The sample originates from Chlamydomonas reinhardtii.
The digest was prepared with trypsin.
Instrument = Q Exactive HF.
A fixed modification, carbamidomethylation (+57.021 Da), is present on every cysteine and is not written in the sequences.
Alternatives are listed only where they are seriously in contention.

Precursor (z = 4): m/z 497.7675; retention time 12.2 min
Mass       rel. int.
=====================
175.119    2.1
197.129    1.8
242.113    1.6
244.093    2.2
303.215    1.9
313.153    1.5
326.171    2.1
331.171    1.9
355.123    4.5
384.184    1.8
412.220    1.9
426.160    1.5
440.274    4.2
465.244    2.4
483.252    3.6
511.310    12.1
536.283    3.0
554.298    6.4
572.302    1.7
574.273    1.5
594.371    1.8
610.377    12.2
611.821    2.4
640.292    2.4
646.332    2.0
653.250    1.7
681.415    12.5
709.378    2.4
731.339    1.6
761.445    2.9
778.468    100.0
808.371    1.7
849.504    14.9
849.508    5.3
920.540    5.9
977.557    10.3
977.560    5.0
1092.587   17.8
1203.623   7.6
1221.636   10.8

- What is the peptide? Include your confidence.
  AASTAVAPVENGAAPAVAHKR
Conf.: 0.90

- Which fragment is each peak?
  778.47 -> y7 | 849.50 -> y8 | 681.42 -> y6 | 610.38 -> y5 | 511.31 -> y4 | 1203.62 -> y12-NH3 | 554.30 -> b7-H2O | 920.54 -> y9 | 977.56 -> y10 | 440.27 -> y3 | 483.25 -> b6-H2O | 761.45 -> y7-NH3 | 244.09 -> int(EN) | 326.17 -> int(PVE) | 175.12 -> y1 | 303.22 -> y2 | 197.13 -> int(PV) | 384.18 -> b5-H2O | 572.30 -> b7 | 313.15 -> b4-H2O

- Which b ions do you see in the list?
  b7.